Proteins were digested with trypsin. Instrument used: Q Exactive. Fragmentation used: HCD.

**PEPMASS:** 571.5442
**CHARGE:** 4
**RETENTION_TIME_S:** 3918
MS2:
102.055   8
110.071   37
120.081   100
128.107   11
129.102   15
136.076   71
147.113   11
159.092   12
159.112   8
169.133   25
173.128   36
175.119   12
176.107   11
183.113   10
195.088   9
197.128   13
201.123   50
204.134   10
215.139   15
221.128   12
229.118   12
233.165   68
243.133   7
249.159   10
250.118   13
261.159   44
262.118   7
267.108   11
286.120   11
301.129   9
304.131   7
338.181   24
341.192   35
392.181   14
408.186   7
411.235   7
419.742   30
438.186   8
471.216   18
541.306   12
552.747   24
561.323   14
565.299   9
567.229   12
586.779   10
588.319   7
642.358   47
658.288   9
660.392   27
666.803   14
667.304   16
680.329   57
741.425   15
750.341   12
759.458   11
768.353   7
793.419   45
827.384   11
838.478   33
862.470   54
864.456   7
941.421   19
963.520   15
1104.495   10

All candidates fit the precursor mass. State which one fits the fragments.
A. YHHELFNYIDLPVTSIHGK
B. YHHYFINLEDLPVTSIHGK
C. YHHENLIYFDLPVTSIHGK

Option A, YHHELFNYIDLPVTSIHGK.

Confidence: 0.99
Annotated peaks: imm(E) (102.055), imm(H) (110.071), imm(F) (120.081), y(1)-H2O (129.102), imm(Y) (136.076), y(1) (147.113), internal PV-CO (169.133), internal VT-CO (173.128), internal VT-H2O (183.113), internal HG (195.088), internal PV (197.128), internal VT (201.123), y(2) (204.134), internal EL-CO (215.139), internal ID (229.118), internal LF-CO (233.165), internal EL (243.133), internal LF (261.159), internal FN (262.118), internal HE (267.108), b(2) (301.129), internal SIH (338.181), y(3) (341.192), internal YID (392.181), y(8)^2 (419.742), b(3) (438.186), b(7)^2 (471.216), y(5) (541.306), b(8)^2 (552.747), b(4) (567.229), y(6) (642.358), b(10)-NH3^2 (658.288), b(10)^2 (666.803), b(10)^2 isotope (667.304), y(7) (741.425), y(14)-H2O^2 (793.419), b(6) (827.384), y(8) (838.478), b(7) (941.421), b(8) (1104.495)